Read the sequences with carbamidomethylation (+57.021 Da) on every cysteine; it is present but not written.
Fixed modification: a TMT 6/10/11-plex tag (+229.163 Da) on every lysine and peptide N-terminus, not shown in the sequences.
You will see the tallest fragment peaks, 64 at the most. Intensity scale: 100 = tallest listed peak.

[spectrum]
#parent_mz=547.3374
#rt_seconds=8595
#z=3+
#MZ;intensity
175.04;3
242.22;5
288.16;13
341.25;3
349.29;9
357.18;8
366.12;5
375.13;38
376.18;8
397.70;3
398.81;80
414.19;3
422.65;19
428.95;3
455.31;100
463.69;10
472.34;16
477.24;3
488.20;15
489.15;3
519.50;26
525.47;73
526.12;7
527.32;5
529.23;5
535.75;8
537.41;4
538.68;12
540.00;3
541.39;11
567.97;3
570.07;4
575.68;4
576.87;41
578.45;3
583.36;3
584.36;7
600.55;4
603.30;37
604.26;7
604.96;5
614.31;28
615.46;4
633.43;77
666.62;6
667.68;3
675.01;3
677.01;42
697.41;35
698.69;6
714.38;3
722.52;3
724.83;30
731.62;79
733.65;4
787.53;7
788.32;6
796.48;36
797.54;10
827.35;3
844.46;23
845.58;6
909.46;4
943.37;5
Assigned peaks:
175.04 y1 +R
288.16 y2 +L
375.13 y3 +S
488.20 y4 +L
603.30 y5 +D
366.12 y6++ +Q
844.46 y7 +L
422.65 y7++
472.34 y8++ +V
584.36 b4
697.41 b5 +I
349.29 b5++
796.48 b6 +V
398.81 b6++
455.31 b7++ +L
519.50 b8++ +Q
576.87 b9++ +D
633.43 b10++ +L
677.01 b11++ +S
714.38 y6-NH3
357.18 y3-H2O or y6-H2O++
463.69 y8-NH3++ or y8-H2O++
541.39 parent-H2O+++
376.18 y3 isotope
489.15 y4 isotope
604.26 y5 isotope
797.54 b6 isotope
845.58 y7 isotope
ID: SVPAIVLQDLSLR [almost certain, 99%]
Chemical formula: C71[13C]4H131N18[15N]O21; Theoretical neutral mass: 1638.9871 Da; Bonds covered: 9 of 12; Cleavage: one end was not made by the enzyme

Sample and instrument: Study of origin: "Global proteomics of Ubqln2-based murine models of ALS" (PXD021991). Species listed for the study: Homo sapiens and Mus musculus. Sample conditions: material: hippocampus; tmt channels: Ubqln2 knockout and wild type littermates mixed; method: TMT10-plex SPS-MS3, Orbitrap Fusion; fraction: 2. The protease used was trypsin. Fragmentation mode: CID. MS2 resolution: low (0.5 m/z tolerance).